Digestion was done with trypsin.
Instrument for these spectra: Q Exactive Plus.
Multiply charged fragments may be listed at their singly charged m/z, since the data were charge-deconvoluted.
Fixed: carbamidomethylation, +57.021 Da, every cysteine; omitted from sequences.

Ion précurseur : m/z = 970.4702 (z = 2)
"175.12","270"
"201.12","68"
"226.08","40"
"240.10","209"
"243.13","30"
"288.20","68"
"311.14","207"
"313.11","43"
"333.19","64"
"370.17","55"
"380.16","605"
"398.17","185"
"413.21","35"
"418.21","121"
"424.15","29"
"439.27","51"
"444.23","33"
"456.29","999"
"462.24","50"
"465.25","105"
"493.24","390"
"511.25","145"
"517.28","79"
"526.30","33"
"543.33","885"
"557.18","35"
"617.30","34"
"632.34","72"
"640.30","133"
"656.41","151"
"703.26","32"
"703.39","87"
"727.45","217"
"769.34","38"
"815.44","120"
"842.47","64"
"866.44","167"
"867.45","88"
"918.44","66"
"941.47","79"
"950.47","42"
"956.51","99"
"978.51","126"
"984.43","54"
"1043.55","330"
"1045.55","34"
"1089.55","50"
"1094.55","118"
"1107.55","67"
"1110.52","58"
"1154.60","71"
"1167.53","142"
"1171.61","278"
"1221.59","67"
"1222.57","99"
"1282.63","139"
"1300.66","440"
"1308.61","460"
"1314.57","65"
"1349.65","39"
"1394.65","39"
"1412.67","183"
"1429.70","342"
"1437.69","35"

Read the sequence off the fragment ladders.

For precursor m/z 970.4702 and charge 2+: neutral mass 1938.926 Da.

Take water plus a proton (19.018) as the start and read the y series from the C-terminus:
y1 175.12: +156.10 = R
y2 288.20: +113.08 = L/I
y4 456.29: +168.09 = possibly A + P
y5 543.33: +87.04 = S
y6 656.41: +113.08 = L/I
y7 727.45: +71.04 = A
y8 842.47: +115.02 = D
y9 956.51: +114.04 = N
y10 1043.55: +87.04 = S
y11 1171.61: +128.06 = Q
y12 1300.66: +129.05 = E
y13 1429.70: +129.04 = E
Last y ion to MH+: 510.23 = an unresolved gap

Take a proton (1.007) as the start and read the b series from the N-terminus:
b? 240.10: +239.09 = an unresolved gap
b? 311.14: +71.04 = A
b? 398.17: +87.03 = S
b? 511.25: +113.08 = L/I
b? 640.30: +129.05 = E
b? 769.34: +129.04 = E
b? 984.43: +215.09 = possibly N + T, or Q + S

Putting the steps together: [239.09]ASLEEQSNDALS[168.09]LR. This is not a full sequence. L is written for L/I.

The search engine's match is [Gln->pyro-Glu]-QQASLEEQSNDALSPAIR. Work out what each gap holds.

239.09: [Gln->pyro-Glu]-QQ, 239.091 by calculation
168.09: PA, 168.090 by calculation
The peptide's calculated mass is 1938.928 Da.

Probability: 99%
What each peak is:
| m/z | ion |
|---|---|
| 175.12 | y1 |
| 201.12 | SL internal |
| 240.10 | b2 |
| 243.13 | LE internal |
| 288.20 | y2 |
| 311.14 | b3 |
| 370.17 | a4 |
| 380.16 | b4-18 |
| 398.17 | b4 |
| 439.27 | y4-17 |
| 456.29 | y4 |
| 493.24 | b5-18 |
| 511.25 | b5 |
| 526.30 | y5-17 |
| 543.33 | y5 |
| 640.30 | b6 |
| 656.41 | y6 |
| 727.45 | y7 |
| 769.34 | b7 |
| 842.47 | y8 |
| 956.51 | y9 |
| 984.43 | b9 |
| 1043.55 | y10 |
| 1171.61 | y11 |
| 1300.66 | y12 |
| 1412.67 | y13-17 |
| 1429.70 | y13 |